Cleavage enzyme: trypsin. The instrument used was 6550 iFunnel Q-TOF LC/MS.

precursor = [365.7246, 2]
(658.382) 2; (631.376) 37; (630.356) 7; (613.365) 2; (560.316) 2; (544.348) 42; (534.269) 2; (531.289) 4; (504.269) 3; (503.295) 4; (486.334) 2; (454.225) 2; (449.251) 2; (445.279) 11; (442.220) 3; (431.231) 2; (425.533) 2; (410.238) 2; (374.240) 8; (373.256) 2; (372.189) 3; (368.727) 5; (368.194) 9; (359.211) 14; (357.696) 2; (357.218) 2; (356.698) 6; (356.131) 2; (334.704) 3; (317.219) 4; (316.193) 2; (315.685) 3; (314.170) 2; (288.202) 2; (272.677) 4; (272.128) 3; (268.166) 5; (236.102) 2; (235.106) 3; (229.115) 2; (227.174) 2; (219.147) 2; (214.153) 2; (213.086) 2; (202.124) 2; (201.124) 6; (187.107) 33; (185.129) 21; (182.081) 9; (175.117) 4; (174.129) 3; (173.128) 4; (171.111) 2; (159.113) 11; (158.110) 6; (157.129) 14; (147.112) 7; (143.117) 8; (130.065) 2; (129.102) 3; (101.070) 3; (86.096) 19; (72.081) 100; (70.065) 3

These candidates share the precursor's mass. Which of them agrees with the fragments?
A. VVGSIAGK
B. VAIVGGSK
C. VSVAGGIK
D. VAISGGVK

Answer: C
b and y ions matched in the spectrum: 3 for A, 4 for B, 10 for C and 4 for D.

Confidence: 99%
Ions assigned: immonium V at 72.081, immonium L/I at 86.096, y1-18 at 129.102, int. VA-28 at 143.117, y1 at 147.112, a2 at 159.113, int. VA at 171.111, b2 at 187.107, b3-18 at 268.166, y6^2 at 272.677, y7^2 at 316.193, y3 at 317.219, b4 at 357.218, y4 at 374.240, y5 at 445.279, y6 at 544.348, y7-18 at 613.365, y7 at 631.376